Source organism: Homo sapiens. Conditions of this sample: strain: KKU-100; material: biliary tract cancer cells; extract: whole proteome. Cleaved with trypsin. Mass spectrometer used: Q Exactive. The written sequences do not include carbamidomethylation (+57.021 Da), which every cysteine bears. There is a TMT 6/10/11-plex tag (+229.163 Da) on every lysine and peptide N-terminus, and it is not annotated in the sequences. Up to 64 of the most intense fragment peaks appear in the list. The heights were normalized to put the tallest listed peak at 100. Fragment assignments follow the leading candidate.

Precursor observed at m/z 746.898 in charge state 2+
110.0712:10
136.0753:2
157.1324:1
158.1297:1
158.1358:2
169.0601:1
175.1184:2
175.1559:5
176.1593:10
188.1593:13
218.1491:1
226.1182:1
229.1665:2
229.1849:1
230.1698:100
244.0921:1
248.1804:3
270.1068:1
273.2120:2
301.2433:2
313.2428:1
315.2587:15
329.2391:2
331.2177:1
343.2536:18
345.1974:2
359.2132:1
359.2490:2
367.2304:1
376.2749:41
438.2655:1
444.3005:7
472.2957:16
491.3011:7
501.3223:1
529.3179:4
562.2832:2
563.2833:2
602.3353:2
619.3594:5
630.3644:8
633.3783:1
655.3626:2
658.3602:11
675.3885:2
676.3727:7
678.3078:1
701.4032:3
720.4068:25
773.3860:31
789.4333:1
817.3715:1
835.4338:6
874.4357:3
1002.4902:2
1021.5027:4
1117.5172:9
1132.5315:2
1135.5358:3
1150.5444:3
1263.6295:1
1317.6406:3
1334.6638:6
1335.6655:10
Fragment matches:
230.1698 intact tag
376.2749 y1
773.3860 b5
720.4068 y4
343.2536 b1
472.2957 b2
315.2587 a1
658.3602 b4
1117.5172 b8
630.3644 a4
444.3005 a2
491.3011 y2
835.4338 y5
619.3594 y3
529.3179 b3
1021.5027 y7
874.4357 b6
1150.5444 y8
602.3353 y3-NH3
1002.4902 b7
359.2490 y1-NH3
1132.5315 y8-H2O
244.0921 internal-QD
501.3223 a3
Call: LEGEN[Deamidated]TQDK
ID confidence: confident, 99%
Modifications: deamidation on N5
Calculated mass: 1491.7822 Da
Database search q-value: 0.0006
From protein: Staphylococcal nuclease domain-containing protein 1 (SND1, Q7KZF4)
Position in protein: 378-386
Protein's organism: Homo sapiens
Measured neutral mass: 1491.781 Da
Order not shown by the fragments: none